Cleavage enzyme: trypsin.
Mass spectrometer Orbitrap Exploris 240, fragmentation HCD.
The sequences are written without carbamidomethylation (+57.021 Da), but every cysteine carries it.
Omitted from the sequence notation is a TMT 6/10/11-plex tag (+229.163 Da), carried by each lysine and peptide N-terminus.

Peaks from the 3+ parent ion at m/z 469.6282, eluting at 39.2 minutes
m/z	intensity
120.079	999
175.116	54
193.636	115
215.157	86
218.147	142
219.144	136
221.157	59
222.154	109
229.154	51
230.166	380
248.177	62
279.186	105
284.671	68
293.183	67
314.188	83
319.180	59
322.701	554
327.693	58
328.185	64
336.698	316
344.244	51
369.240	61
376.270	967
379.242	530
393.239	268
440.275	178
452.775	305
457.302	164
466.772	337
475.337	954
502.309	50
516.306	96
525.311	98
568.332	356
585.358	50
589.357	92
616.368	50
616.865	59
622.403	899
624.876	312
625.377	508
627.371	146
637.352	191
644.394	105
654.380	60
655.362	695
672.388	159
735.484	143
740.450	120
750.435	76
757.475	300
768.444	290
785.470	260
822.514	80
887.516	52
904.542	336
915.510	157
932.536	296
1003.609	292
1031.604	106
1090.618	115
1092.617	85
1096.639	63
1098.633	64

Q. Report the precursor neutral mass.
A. 1405.863 Da, which is the difference m/z − 1.00728 multiplied by 3.

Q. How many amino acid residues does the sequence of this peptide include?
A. 8 amino acid residues.

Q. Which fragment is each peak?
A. y(1) = 376.270; y(2) = 475.337; y(3) = 622.403; y(4) = 735.484; y(5) = 822.514; b(1)^2 = 193.636; b(2) = 457.302; b(2)^2 = 229.154; b(3) = 585.358; b(3)^2 = 293.183; b(4) = 672.388; b(4)^2 = 336.698; b(5) = 785.470; b(5)^2 = 393.239; b(6) = 932.536; b(6)^2 = 466.772; b(7) = 1031.604; b(7)^2 = 516.306; b(2)-17 = 440.275; b(3)-17 = 568.332; b(3)-17^2 = 284.671; b(4)-18 = 654.380; b(4)-17 = 655.362; b(4)-18^2 = 327.693; b(4)-17^2 = 328.185; b(5)-17 = 768.444; b(6)-17 = 915.510; a(4) = 644.394; a(5) = 757.475; a(6) = 904.542; a(7) = 1003.609; immonium F = 120.079; cleaved tag = 230.166

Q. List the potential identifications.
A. RAQSLFVK
Estimated probability: 99%

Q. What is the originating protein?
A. Dedicator of cytokinesis protein 11 (Dock11, A2AF47), residues 95 to 102.